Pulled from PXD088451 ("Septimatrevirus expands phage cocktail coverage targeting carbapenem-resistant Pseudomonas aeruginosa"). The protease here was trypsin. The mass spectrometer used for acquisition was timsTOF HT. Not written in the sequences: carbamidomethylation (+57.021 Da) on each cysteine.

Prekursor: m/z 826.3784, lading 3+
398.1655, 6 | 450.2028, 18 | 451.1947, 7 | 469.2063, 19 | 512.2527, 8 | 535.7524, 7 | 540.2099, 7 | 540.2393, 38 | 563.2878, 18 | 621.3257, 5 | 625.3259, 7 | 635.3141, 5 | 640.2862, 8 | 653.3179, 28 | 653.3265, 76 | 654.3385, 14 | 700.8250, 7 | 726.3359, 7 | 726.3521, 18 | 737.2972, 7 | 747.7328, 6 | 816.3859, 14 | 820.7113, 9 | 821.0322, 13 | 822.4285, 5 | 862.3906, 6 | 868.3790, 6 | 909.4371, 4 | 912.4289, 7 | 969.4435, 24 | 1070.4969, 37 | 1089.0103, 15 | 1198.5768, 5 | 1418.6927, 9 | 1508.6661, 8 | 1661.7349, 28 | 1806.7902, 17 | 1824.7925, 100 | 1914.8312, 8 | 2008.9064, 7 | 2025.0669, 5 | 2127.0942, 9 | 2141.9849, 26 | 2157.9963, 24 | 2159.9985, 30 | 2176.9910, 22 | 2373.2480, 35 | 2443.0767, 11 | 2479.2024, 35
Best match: GGGEPAAIYFDNSQTGWYLGMDK
ID confidence: 0.99
Monoisotopic mass: 2476.1005 Da
Precursor mass error: +5.2 ppm
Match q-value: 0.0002
Protein match: Tail fiber protein (A0AB39AI84)
Residues: 592-614
Observed mass: 2476.113 Da
Residues whose order the peaks leave open: G1-E4, F10-S13, G20-K23
Assignments:
398.1655, 6 b5+ | 450.2028, 18 y4+ | 451.1947, 7 b6-H2O+ | 469.2063, 19 b6+ | 512.2527, 8 ? | 535.7524, 7 y9++ | 540.2099, 7 int(YFDN) | 540.2393, 38 b7+ | 563.2878, 18 y5+ | 621.3257, 5 ? | 625.3259, 7 ? | 635.3141, 5 b8-H2O+ | 640.2862, 8 ? | 653.3179, 28 ? | 653.3265, 76 b8+ | 654.3385, 14 ? | 700.8250, 7 ? | 726.3359, 7 ? | 726.3521, 18 y6+ | 737.2972, 7 ? | 747.7328, 6 ? | 816.3859, 14 b9+ | 820.7113, 9 precursor-NH3+++ | 821.0322, 13 ? | 822.4285, 5 ? | 862.3906, 6 ? | 868.3790, 6 ? | 909.4371, 4 ? | 912.4289, 7 y7+ | 969.4435, 24 y8+ | 1070.4969, 37 y9+ | 1089.0103, 15 y19++ | 1198.5768, 5 y10+ | 1418.6927, 9 ? | 1508.6661, 8 b15+ | 1661.7349, 28 y14+ | 1806.7902, 17 y15-H2O+ | 1824.7925, 100 y15+ | 1914.8312, 8 b18+ | 2008.9064, 7 y17+ | 2025.0669, 5 ? | 2127.0942, 9 ? | 2141.9849, 26 ? | 2157.9963, 24 ? | 2159.9985, 30 y19-NH3+ | 2176.9910, 22 y19+ | 2373.2480, 35 ? | 2443.0767, 11 ? | 2479.2024, 35 ?